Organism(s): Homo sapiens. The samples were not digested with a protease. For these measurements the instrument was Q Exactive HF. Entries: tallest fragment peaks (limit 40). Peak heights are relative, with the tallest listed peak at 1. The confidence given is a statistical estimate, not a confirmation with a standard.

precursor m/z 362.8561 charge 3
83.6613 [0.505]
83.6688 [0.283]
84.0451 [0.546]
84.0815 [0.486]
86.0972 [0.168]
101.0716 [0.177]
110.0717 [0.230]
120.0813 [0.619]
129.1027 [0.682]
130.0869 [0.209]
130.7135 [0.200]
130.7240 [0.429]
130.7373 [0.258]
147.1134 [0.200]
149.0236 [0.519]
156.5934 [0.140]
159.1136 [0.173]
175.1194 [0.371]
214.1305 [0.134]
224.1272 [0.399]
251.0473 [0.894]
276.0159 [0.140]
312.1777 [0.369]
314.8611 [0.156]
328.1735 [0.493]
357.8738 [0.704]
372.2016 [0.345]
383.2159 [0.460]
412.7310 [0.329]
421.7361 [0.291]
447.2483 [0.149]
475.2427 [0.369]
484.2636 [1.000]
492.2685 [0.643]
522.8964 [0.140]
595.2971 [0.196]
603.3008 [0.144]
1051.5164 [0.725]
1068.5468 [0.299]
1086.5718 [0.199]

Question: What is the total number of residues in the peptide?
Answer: It contains 9 residues.

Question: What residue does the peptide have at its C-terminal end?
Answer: Arginine (R).

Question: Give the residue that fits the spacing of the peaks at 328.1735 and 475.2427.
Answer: The gap is 147.0692, which matches phenylalanine (F), residue mass 147.0684.

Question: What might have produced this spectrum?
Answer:
  GRNFQTAHR: confident, 99%

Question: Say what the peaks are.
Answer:
ion	m/z
imm(Q-NH3)	84.0451
imm(Q)	101.0716
imm(H)	110.0717
imm(F)	120.0813
y2++	156.5934
y1	175.1194
b2	214.1305
y2	312.1777
b3	328.1735
y3	383.2159
a4	447.2483
b4	475.2427
y4	484.2636
y5-NH3	595.2971
b5	603.3008

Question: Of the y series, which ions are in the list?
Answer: y1, y2, y3 and y4.

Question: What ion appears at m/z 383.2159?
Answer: Ion: y3. m/z: 383.2159. Corresponds to the last 3 residues (AHR), charge 1+.

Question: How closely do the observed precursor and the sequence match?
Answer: theoretical_mz=362.8566; error=-1.3 ppm.